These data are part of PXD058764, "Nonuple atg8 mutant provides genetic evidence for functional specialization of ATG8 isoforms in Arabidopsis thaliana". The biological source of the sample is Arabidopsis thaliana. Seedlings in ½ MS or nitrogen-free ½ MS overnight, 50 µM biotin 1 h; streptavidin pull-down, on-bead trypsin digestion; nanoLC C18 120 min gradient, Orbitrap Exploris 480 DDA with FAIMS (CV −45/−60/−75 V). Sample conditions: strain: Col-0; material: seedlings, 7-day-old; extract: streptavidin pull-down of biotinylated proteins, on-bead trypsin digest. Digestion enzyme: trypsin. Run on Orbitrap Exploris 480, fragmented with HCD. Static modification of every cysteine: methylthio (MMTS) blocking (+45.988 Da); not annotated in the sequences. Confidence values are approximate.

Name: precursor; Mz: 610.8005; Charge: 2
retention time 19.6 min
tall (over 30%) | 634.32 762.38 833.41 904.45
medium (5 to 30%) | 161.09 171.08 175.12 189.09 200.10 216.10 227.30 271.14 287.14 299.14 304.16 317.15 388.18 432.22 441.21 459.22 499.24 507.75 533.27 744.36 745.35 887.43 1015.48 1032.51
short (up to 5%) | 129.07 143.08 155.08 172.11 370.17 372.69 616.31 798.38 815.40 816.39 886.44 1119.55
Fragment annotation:
ion	m/z
y7	833.41
y8	904.45
y6	762.38
y5	634.32
y9-H2O^2	507.75
y4	533.27
y9	1032.51
a2	161.09
b3	317.15
b3-H2O	299.14
b4	388.18
y1	175.12
b2	189.09
int(QA)	200.10
int(SQ)	216.10
y9-NH3	1015.48
y6-NH3	745.35
y3	432.22
y2-NH3	287.14
int(QAA)	271.14
y6-H2O	744.36
b2-H2O	171.08
y2	304.16
y8-NH3	887.43
b5-H2O	441.21
b5	459.22
y7-NH3	816.39
y8-H2O	886.44
int(AA)	143.08
b4-H2O	370.17
y7-H2O	815.40
y6-H2O^2	372.69
int(QA-CO)	172.11
y10	1119.55
y5-H2O	616.31
What it could be:
- TSQAAQTTQER: fairly high, 90%
Modified residues: none
Calculated monoisotopic mass: 1219.5793 Da
Cleavages seen: 10 of 10
Measured neutral mass: 1219.586 Da